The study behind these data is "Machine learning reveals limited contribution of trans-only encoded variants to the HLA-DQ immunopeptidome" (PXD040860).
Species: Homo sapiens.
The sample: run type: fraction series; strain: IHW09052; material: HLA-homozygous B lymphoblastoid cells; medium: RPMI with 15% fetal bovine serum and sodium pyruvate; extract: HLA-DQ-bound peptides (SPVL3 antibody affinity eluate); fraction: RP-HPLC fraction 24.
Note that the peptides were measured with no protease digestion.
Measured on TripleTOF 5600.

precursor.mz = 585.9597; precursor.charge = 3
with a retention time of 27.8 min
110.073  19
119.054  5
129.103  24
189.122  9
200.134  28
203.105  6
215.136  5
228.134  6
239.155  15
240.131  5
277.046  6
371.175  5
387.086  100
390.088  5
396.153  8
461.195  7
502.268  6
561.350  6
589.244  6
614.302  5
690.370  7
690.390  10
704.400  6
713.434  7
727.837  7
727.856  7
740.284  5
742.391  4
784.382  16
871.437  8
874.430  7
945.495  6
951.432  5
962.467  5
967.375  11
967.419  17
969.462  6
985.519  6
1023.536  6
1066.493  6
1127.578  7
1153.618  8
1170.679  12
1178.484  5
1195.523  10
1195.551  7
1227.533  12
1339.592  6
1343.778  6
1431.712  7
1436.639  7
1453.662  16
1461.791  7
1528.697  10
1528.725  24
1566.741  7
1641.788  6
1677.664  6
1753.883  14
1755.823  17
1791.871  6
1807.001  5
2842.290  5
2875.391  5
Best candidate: NIEEHASADVEKMILG
Estimated probability: 0.90
Close rivals: none
Modifications: none | Monoisotopic mass: 1754.8509 Da | Explained intensity: 24% | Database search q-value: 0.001 | From protein: Ras-related protein Rab-8A (RAB8A, P61006) | Residues: 105-120 | Species: Homo sapiens
Peak annotations: 110.073 (imm H), 189.122 (y2), 228.134 (b2), 396.153 (int. EEH), 561.350 (y5), 690.390 (y6), 727.837 (b13(2+)), 784.382 (b14(2+)), 967.419 (b9), 1066.493 (b10), 1178.484 (b11-17), 1195.523 (b11), 1436.639 (b13-18), 1528.725 (y14), 1641.788 (y15)